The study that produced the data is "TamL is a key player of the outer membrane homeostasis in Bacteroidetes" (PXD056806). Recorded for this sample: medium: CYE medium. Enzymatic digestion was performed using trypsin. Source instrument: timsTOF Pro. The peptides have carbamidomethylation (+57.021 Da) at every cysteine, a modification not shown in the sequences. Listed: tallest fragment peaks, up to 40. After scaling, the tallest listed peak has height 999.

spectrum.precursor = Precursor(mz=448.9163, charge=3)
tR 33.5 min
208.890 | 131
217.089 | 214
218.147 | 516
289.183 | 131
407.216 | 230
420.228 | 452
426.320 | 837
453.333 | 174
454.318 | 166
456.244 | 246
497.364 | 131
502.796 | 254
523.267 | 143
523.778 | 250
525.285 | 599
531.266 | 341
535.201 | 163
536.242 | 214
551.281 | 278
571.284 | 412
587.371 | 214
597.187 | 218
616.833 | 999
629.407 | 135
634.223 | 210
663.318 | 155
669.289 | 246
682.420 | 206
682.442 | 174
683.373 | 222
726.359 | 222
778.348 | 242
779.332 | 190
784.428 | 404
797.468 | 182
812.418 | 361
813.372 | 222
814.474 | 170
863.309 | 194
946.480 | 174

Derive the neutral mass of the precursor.
With 1.00728 as the proton mass, (m/z − 1.00728) × 3 = 1343.727 Da.

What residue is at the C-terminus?
K = lysine.

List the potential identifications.
ILRAIDDQMAAK
Probability correct: 99%

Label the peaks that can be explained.
218.147 y2
289.183 y3
420.228 y4
426.320 a4
454.318 b4
531.266 y5-NH3
551.281 y10-NH3++
663.318 y6
682.420 b6
778.348 y7

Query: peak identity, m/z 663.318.
mz=663.318; ion=y6; description=the last 6 residues (DQMAAK), charge 1+

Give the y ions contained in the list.
y2, y3, y4, y6 and y7.

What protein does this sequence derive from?
DUF4136 domain-containing protein (SAMN05444388_11386, A0A1M6S526), residues 59 to 70.